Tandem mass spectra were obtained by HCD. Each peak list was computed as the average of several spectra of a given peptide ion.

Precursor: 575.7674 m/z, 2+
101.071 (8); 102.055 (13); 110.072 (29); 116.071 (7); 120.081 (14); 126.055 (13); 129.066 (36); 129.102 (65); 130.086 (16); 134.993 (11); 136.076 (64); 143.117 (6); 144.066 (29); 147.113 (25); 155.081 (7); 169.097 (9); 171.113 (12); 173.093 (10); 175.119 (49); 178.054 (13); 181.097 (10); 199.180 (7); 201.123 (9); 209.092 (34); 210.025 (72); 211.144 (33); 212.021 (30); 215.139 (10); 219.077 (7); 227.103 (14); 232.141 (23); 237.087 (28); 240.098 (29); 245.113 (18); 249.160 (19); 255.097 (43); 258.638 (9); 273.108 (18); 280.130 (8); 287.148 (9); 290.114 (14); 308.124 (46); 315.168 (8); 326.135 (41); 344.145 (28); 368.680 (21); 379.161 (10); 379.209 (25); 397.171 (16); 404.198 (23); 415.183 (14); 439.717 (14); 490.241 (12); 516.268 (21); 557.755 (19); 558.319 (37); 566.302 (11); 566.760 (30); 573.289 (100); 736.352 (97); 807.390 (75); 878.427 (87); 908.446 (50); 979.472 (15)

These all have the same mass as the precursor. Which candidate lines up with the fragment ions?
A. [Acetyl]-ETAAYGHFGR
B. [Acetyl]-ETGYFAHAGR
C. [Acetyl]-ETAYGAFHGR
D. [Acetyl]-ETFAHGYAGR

Selected: A, [Acetyl]-ETAAYGHFGR.

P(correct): 0.99
Assignments: 102.055 is Imm-E; 110.072 is Imm-H; 120.081 is Imm-F; 136.076 is Imm-Y; 144.066 is a1; 155.081 is internal TA-H2O; 173.093 is internal TA; 175.119 is y1; 232.141 is y2; 245.113 is a2; 255.097 is b2-H2O; 273.108 is b2; 287.148 is y5++; 326.135 is b3-H2O; 344.145 is b3; 368.680 is y6++; 379.209 is y3; 397.171 is b4-H2O; 404.198 is y7++; 415.183 is b4; 439.717 is y8++; 490.241 is y9++; 516.268 is y4; 566.760 is precursor-H2O++; 573.289 is y5; 736.352 is y6; 807.390 is y7; 878.427 is y8; 979.472 is y9